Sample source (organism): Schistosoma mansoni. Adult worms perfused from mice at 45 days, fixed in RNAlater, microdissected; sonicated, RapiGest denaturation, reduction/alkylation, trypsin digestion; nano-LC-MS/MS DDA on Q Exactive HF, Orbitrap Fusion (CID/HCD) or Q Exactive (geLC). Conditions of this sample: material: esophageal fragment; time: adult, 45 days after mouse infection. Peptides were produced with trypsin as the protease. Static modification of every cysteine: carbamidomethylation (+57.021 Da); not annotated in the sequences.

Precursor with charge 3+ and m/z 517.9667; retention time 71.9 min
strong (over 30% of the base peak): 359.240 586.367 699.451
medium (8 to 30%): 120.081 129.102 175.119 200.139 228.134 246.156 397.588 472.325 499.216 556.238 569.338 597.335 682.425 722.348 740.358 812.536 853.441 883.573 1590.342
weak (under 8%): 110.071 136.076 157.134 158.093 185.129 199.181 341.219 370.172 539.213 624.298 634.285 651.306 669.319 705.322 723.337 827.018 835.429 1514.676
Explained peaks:
175.12  y1 +R
246.16  y2 +A
359.24  y3 +L
472.33  y4 +I
586.37  y5 +N
699.45  y6 +I
812.54  y7 +I
883.57  y8 +A
556.24  b6
669.32  b7 +L
740.36  b8 +A
853.44  b9 +I
158.09  y1-NH3
569.34  y5-NH3
682.43  y6-NH3
539.21  b6-NH3
651.31  b7-H2O
722.35  b8-H2O
723.34  b8-NH3
835.43  b9-H2O
157.13  int. LA-CO
185.13  int. LA
200.14  int. IN-CO
228.13  int. IN
341.22  int. IIN
370.17  int. PGTN
499.22  int. PGTNE
Assignment: GPGTNELAIINILAR (almost certain, 99%)
Modifications: none; Theoretical neutral mass: 1550.8780 Da; Precursor error: +0.1 ppm; Bonds covered: 9 of 14; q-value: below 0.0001; Stretches of unproven order: G1-E6